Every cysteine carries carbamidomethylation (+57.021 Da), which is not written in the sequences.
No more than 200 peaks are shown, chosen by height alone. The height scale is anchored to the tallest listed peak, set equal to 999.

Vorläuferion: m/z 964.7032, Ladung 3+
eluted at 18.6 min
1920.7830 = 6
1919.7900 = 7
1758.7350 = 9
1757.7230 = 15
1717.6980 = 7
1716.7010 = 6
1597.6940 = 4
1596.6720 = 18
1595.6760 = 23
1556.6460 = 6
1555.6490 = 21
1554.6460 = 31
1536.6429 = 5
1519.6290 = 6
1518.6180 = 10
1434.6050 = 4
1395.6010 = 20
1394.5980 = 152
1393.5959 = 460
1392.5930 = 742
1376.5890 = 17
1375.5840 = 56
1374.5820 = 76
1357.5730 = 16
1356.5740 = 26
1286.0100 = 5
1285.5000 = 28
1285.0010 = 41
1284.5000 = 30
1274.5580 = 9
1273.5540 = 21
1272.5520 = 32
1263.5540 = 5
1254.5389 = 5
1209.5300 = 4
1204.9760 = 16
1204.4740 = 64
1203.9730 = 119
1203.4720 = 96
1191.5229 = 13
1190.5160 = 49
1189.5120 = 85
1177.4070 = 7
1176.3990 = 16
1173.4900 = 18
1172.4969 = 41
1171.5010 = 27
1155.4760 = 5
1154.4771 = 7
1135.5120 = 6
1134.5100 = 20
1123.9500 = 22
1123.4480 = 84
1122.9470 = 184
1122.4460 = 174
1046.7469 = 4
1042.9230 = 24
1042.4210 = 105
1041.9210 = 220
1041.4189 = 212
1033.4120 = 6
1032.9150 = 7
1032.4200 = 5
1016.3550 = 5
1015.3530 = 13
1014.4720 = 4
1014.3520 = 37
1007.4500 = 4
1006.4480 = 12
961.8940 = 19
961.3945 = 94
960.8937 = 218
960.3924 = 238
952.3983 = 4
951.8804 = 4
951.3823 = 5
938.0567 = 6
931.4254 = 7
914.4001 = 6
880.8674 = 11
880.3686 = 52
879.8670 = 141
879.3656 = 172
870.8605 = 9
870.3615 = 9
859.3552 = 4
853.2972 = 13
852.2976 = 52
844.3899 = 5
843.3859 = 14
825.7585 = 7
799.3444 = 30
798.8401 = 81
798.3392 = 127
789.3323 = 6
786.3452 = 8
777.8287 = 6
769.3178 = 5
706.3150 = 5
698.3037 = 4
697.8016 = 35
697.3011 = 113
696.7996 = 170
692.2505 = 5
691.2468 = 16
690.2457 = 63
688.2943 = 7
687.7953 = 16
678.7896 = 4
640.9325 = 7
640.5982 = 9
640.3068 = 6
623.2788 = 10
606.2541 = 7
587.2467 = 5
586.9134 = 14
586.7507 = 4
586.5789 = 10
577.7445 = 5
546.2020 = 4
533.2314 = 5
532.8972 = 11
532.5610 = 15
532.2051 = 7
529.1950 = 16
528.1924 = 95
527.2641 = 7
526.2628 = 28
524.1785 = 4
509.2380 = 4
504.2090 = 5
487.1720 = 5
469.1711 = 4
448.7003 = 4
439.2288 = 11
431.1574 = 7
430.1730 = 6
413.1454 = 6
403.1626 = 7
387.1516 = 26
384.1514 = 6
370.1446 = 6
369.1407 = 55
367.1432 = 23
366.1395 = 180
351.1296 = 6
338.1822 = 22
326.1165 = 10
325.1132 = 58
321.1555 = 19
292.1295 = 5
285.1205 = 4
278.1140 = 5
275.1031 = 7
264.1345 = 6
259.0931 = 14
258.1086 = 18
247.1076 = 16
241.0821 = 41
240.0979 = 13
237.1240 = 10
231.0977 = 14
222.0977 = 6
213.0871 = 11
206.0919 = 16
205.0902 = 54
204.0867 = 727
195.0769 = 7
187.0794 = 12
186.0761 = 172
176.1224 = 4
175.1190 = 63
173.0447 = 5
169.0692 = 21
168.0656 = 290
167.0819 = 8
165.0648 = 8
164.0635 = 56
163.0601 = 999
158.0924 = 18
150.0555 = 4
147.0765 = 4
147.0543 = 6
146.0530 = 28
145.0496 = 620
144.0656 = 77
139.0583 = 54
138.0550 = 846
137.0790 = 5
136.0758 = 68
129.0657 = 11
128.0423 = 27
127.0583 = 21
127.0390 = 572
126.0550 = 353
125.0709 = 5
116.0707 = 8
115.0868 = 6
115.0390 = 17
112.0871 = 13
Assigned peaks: {"112.0871": "R-NH3 immonium", "136.0758": "Y immonium", "137.0790": "Y immonium 13C", "138.0550": "HexNAc fragment oxonium", "139.0583": "HexNAc fragment oxonium 13C", "144.0656": "HexNAc fragment oxonium", "158.0924": "y1-NH3", "168.0656": "HexNAc-2H2O oxonium", "169.0692": "HexNAc-2H2O oxonium 13C", "175.1190": "y1", "176.1224": "y1 13C", "186.0761": "HexNAc-H2O oxonium", "187.0794": "HexNAc-H2O oxonium 13C", "204.0867": "HexNAc oxonium", "205.0902": "HexNAc oxonium 13C", "206.0919": "HexNAc oxonium 13C2", "231.0977": "a2", "240.0979": "EQ-H2O internal", "241.0821": "b2-H2O", "258.1086": "EQ internal", "259.0931": "b2", "264.1345": "QY-CO internal", "278.1140": "YN internal", "292.1295": "QY internal", "321.1555": "y2-NH3", "338.1822": "y2", "366.1395": "HexHexNAc oxonium", "367.1432": "HexHexNAc oxonium 13C", "369.1407": "b3-H2O", "370.1446": "b3-H2O 13C", "387.1516": "b3", "439.2288": "y3", "526.2628": "y4", "527.2641": "y4 13C", "528.1924": "Hex2HexNAc oxonium", "529.1950": "Hex2HexNAc oxonium 13C", "532.5610": "Y2+++", "532.8972": "Y2+++ 13C", "533.2314": "Y2+++ 13C2", "586.5789": "Y3+++", "586.9134": "Y3+++ 13C", "587.2467": "Y3+++ 13C2", "623.2788": "y5-NH3", "696.7996": "Y1++", "697.3011": "Y1++ 13C", "697.8016": "Y1++ 13C2", "698.3037": "Y1++ 13C3", "798.3392": "Y2++", "798.8401": "Y2++ 13C", "799.3444": "Y2++ 13C2", "879.3656": "Y3++", "879.8670": "Y3++ 13C", "880.3686": "Y3++ 13C2", "880.8674": "Y3++ 13C3", "960.3924": "Y4++", "960.8937": "Y4++ 13C", "961.3945": "Y4++ 13C2", "961.8940": "Y4++ 13C3", "1041.4189": "Y5++", "1041.9210": "Y5++ 13C", "1042.4210": "Y5++ 13C2", "1042.9230": "Y5++ 13C3", "1189.5120": "Y0", "1190.5160": "Y0 13C", "1191.5229": "Y0 13C2", "1392.5930": "Y1", "1393.5959": "Y1 13C", "1394.5980": "Y1 13C2", "1395.6010": "Y1 13C3", "1595.6760": "Y2", "1596.6720": "Y2 13C", "1757.7230": "Y3", "1758.7350": "Y3 13C"}
Interpretation: EEQYN[Glycan:HexNAc2Hex8]STYR
Probability correct: 90%
Modifications: an N-glycan of composition HexNAc2Hex8 on N5; Chemical formula: C114H178N16O70; Calculated monoisotopic mass: 2891.0861 Da; Precursor error: +0.6 ppm; Intensity explained: 59%; Observed mass: 2891.088 Da; Order not shown by the fragments: Y4-N5

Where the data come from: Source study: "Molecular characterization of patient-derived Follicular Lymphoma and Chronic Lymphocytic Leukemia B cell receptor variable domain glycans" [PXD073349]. The sample under study is from Homo sapiens. Sample details: material: B cell receptor immunoglobulin (gel band); isotype: IgG. Digestion: trypsin. Which instrument? Orbitrap Exploris 480.